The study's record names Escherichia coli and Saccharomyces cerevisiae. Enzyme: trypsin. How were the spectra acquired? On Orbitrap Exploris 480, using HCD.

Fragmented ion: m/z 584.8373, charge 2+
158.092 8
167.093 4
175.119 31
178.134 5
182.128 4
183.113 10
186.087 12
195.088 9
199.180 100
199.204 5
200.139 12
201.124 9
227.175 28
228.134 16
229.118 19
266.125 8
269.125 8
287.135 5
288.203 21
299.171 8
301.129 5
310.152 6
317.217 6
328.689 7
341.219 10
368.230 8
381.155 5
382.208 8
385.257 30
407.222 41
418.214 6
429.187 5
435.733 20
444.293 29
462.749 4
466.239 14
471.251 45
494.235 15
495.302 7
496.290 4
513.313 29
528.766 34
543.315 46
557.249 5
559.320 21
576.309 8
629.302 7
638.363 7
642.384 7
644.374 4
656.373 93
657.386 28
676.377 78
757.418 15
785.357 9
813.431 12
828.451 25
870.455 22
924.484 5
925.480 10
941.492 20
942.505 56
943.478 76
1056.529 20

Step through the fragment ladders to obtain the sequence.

With a charge of 2+, the precursor at m/z 584.8373 amounts to 1167.660 Da as a neutral molecule.

In the y series, reading runs from the C-terminus and begins at water plus a proton (19.018):
y1 175.119: +156.101 = R
y2 288.203: +113.084 = L/I
y ion 444.293: +156.090 = a gap that could be R, or G + V
y ion 559.320: +115.027 = maybe D
y ion 656.373: +97.053 = P
y ion 757.418: +101.045 = T
y ion 828.451: +71.033 = A
y ion 942.505: +114.054 = N
Between the last y ion and the whole peptide (MH+): 226.16 = maybe L/I + L/I

With a proton (1.007) as the starting point, the b ladder from the N-terminus reads:
b2 227.175: +226.168 = maybe L/I + L/I
b3 341.219: +114.044 = N

These steps get as far as [226.168]NATP[115.027][156.090]LR, leaving the gaps open. Any L could be I.

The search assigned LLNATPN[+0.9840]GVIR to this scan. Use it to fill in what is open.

226.168 = LL (calculated 226.168)
115.027 = N[+0.9840] (calculated 115.027)
156.090 = GV (calculated 156.090)
Peptide mass: 1167.661 Da (calculated).

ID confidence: 0.99
Peak annotations: 158.092 y1-NH3, 175.119 y1, 186.087 internal NA, 199.180 a2, 200.139 internal LN-CO, 227.175 b2, 228.134 internal LN, 269.125 internal NAT-H2O, 287.135 internal NAT, 288.203 y2, 299.171 internal LNA, 328.689 y6++, 341.219 b3, 444.293 y4, 462.749 y9-H2O++, 559.320 y5, 656.373 y6, 757.418 y7, 828.451 y8, 924.484 y9-H2O, 925.480 y9-NH3, 942.505 y9